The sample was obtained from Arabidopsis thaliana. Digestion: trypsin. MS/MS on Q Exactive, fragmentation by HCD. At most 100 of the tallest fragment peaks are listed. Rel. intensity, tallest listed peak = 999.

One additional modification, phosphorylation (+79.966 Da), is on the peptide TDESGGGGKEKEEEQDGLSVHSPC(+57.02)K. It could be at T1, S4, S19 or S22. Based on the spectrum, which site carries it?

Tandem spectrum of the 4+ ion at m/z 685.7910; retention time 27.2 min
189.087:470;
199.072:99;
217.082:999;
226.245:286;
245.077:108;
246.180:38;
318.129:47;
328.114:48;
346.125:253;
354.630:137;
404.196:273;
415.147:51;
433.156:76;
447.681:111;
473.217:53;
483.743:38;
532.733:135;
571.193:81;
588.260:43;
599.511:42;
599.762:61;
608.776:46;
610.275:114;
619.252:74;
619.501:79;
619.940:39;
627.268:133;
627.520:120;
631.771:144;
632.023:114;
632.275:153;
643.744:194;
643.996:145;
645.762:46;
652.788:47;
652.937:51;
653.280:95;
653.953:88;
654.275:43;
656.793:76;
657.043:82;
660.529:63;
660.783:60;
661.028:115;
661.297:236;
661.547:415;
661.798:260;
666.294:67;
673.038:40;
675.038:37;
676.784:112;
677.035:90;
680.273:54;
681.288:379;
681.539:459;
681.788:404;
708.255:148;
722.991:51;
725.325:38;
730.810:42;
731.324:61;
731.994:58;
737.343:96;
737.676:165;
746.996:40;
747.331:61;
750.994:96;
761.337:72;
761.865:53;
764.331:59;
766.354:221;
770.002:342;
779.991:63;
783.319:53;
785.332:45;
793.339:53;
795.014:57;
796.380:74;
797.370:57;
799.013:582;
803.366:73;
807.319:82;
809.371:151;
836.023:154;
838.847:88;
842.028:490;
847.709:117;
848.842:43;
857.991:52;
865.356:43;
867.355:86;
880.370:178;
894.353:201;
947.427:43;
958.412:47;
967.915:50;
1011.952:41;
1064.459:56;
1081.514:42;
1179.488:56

The modified residue is S22: TDESGGGGKEKEEEQDGLSVHS(+79.97)PC(+57.02)K. The ion evidence from y5²⁺ at 354.630, y5 at 708.255 and y6 at 807.319 matches a modified S22 and not a modification on S19. Compatible with y5 at 708.255, y21³⁺ at 770.002 and y7 at 894.353: S22. Not compatible: S4. b2 at 217.082, y22³⁺ at 799.013 and y23³⁺ at 842.028: consistent with S22, not with T1.

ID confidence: 99%
Ion assignments: 189.09 = a2; 199.07 = b2-H2O; 217.08 = b2; 245.08 = internal-DE; 318.13 = a3; 328.11 = b3-H2O; 346.13 = b3; 354.63 = y5²⁺; 404.20 = y3; 415.15 = b4-H2O; 433.16 = b4; 447.68 = y7²⁺; 473.22 = y4-H3PO4; 483.74 = y9-H3PO4²⁺; 532.73 = y9²⁺; 571.19 = y4; 588.26 = b12²⁺; 599.51 = y22⁴⁺; 599.76 = y22⁴⁺ isotope; 610.28 = y5-H3PO4; 631.77 = y23⁴⁺; 632.02 = y23⁴⁺ isotope; 632.28 = y23⁴⁺ 2nd isotope; 645.76 = y11-NH3²⁺; 652.79 = b13²⁺; 654.28 = y11²⁺; 660.53 = y24⁴⁺; 660.78 = y24⁴⁺ isotope; 661.03 = y24⁴⁺ 2nd isotope; 661.30 = p-H3PO4⁴⁺; 661.55 = p-H3PO4⁴⁺ isotope; 661.80 = p-H3PO4⁴⁺ 2nd isotope; 681.29 = p-H2O⁴⁺; 681.54 = p-NH3⁴⁺; 681.79 = p-NH3⁴⁺ isotope; 708.26 = y5; 731.99 = y19³⁺; 750.99 = y20³⁺; 770.00 = y21³⁺; 783.32 = y13²⁺; 796.38 = y7-H3PO4; 799.01 = y22³⁺; 807.32 = y6; 838.85 = b16²⁺; 842.03 = y23³⁺; 865.36 = b24³⁺; 867.36 = b17²⁺; 880.37 = y24³⁺; 894.35 = y7; 958.41 = b19-H2O²⁺; 1064.46 = y9; 1081.51 = y10-H3PO4; 1179.49 = y10